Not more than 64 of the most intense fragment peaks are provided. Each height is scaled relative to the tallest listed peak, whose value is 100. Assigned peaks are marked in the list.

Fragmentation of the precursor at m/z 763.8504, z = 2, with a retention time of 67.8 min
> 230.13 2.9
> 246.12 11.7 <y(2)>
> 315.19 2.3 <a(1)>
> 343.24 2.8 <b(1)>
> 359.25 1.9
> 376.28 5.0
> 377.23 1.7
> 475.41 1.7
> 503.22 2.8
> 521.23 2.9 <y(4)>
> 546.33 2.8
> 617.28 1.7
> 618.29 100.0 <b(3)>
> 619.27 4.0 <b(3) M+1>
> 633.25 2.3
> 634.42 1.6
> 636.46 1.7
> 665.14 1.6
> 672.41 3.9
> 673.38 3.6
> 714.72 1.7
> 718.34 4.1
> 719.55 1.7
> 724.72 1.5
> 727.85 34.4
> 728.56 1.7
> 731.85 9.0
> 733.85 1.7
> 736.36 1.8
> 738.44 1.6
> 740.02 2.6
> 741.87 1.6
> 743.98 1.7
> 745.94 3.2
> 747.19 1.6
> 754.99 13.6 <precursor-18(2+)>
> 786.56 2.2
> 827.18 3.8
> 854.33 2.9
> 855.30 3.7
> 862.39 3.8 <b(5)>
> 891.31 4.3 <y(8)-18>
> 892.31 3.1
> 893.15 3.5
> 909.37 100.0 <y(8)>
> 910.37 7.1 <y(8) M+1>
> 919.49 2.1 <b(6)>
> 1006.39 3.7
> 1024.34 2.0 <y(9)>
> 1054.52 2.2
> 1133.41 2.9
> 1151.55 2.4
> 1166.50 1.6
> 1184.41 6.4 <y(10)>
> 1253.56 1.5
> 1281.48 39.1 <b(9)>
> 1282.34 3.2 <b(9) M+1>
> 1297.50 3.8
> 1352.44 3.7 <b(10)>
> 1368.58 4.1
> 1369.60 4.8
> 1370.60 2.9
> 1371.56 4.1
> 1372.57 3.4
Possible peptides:
1) [TMT6plex]-LC[Carbamidomethyl]DPFGSC[Carbamidomethyl]DAR (confidence 99%)
PTMs: a TMT 6/10/11-plex tag on the N-terminus, carbamidomethylation on C2 and carbamidomethylation on C8; Matched intensity: 66%; Backbone bonds with an ion: 8 of 10; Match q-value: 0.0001; Neutral mass: 1525.686 Da

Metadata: Sample: Homo sapiens. Sample conditions: run type: fraction series; strain: Jurkat; material: cells; health: T-cell acute lymphoblastic leukemia cell line; time: 4 hours; tmt channels: vehicle (DMSO) x3, ALV1 1 µM, ALV2 1 µM; fraction: 6. The sample was digested using trypsin. Acquisition details: instrument Orbitrap Fusion Lumos, fragmentation CID. Fragment m/z values are accurate only to about 0.5.